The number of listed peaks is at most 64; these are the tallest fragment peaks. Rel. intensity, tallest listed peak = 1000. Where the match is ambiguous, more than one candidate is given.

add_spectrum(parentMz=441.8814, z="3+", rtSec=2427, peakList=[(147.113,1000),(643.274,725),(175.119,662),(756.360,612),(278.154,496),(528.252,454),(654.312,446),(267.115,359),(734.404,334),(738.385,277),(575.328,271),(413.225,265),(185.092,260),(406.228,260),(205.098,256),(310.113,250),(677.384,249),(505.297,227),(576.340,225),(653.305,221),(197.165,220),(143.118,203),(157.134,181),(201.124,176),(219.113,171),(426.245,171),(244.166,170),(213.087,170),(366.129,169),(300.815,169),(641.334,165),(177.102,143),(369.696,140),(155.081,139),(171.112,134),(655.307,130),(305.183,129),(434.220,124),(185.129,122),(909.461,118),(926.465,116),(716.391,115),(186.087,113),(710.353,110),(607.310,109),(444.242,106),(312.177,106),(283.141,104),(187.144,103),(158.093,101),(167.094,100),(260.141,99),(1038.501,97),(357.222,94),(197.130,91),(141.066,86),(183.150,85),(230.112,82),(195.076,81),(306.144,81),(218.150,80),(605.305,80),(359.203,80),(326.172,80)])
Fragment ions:
y1 175.12
y4 528.25
y6 738.39
y3 413.23
a2 185.09
b2 213.09
y5 641.33
y6^2 369.70
y8 926.47
y2 312.18
int PGQ 283.14
y1-17 158.09
b2-18 195.08
int PLD 326.17
Possible identities:
1. DPGQTSPLDTHR (confidence 99%)
Formula: C54H86N18O21; Matched intensity: 22%; Bond coverage: 8 of 11; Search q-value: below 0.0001; Order not fixed by the main ion series: D1-P2, G3-Q4, T5-S6
Apparently also in the isolation window: KISDYMK, 2+, precursor 442.73. Ions: y1 147.11, y2 278.15, b4 444.24, b5 607.31, y5 643.27, y6 756.36

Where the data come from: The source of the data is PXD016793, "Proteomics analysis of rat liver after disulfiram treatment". The sample was obtained from Rattus norvegicus. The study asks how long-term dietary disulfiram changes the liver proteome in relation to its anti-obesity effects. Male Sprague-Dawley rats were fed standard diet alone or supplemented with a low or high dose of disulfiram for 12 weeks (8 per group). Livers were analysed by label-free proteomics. Enzyme used for proteolysis: trypsin. Spectra were acquired by HCD fragmentation; the instrument was Q Exactive.